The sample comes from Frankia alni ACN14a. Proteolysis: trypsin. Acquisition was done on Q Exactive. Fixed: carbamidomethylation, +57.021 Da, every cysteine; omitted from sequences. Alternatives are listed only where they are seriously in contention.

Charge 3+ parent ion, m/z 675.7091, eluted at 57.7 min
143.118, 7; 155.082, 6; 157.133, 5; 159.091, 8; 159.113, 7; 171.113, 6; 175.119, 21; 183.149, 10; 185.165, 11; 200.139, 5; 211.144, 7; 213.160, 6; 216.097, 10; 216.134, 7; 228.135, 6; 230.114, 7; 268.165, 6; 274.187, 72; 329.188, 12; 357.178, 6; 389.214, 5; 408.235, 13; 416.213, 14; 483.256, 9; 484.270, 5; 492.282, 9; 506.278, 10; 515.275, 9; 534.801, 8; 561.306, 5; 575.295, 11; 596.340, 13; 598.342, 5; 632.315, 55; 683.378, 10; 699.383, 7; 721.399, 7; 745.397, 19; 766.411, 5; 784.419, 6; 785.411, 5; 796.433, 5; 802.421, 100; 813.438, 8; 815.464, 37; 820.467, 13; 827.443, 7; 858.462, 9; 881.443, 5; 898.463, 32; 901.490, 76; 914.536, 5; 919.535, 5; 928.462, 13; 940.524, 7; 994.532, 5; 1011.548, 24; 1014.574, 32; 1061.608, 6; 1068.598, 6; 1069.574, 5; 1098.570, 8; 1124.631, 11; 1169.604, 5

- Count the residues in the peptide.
  19 residues.

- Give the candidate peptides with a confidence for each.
  - SKEAPGLTNILVGLGWDVR [0.99]

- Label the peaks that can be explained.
  175.119  y1
274.187  y2
389.214  y3
575.295  y4
632.315  y5
745.397  y6
802.421  y7
901.490  y8
1014.574  y9
216.134  b2
416.213  b4
683.378  b7
784.419  b8
898.463  b9
1011.548  b10
506.278  b10^2+
1124.631  b11
766.411  b8-H2O
881.443  b9-NH3
143.118  GL-CO internal
155.082  PG internal
171.113  GL internal
185.165  LV-CO internal
200.139  NI-CO internal
213.160  LV internal
216.097  TN internal
228.135  NI internal
268.165  PGL internal
483.256  PGLTN internal
596.340  PGLTNI internal
159.091  W immonium

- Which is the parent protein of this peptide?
  Tellurium resistance protein terE (terE, Q0RDE6), residues 14 to 32.